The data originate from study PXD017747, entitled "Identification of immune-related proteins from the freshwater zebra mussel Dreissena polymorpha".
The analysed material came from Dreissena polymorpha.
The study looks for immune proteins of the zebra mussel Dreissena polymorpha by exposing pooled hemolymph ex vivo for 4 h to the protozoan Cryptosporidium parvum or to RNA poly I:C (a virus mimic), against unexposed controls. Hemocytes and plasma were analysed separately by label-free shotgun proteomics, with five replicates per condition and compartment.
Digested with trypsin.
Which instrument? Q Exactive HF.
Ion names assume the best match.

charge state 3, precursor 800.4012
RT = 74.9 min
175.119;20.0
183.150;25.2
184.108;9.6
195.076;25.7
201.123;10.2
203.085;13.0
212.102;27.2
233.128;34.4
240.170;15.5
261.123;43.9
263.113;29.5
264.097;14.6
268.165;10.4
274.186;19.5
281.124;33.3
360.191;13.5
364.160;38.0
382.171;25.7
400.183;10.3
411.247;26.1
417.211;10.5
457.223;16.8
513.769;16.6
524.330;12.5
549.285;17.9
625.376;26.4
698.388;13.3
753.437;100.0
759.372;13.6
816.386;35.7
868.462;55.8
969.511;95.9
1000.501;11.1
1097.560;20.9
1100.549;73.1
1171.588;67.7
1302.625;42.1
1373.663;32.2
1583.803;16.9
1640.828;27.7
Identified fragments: no ion series assigned
Proposed sequence: no peptide assigned
Observed mass: 2398.182 Da